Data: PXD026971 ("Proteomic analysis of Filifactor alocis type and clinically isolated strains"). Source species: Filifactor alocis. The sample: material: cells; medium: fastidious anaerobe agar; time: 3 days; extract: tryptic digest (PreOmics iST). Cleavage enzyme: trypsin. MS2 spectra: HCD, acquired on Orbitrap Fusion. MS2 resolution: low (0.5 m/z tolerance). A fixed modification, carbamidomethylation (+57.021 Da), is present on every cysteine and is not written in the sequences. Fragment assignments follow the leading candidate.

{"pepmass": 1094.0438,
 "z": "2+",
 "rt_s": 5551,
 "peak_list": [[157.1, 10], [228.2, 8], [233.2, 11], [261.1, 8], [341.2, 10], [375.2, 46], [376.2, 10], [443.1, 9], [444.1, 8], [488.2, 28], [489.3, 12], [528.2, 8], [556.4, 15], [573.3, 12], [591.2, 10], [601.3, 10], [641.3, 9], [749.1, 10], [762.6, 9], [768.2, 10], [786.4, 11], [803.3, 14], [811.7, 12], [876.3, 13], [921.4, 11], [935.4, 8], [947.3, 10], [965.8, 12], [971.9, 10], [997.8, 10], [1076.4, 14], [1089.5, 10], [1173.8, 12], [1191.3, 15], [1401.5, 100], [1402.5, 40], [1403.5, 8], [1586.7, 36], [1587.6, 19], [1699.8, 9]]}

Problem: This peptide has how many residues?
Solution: A total of 20 residues.

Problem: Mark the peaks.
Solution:
591.2,y5
876.3,y8
947.3,y9
1076.4,y10
1401.5,y13
1586.7,y15
1699.8,y16
261.1,b2
375.2,b3
488.2,b4
601.3,b5
786.4,b7
641.3,b6-NH3
233.2,a2
573.3,a5
376.2,b3 M+1
489.3,b4 M+1
1402.5,y13 M+1
1587.6,y15 M+1

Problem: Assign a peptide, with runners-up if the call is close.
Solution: IFNLLGQPIDEAGDLEEGEK (0.99)

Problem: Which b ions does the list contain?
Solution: b2, b3, b4, b5 and b7.

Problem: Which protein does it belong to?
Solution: ATP synthase subunit beta (atpD, D6GTR0), residues 91 to 110.

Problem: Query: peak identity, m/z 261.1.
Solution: The signal at m/z 261.1 corresponds to b2, namely the first 2 residues (IF), charge 1+.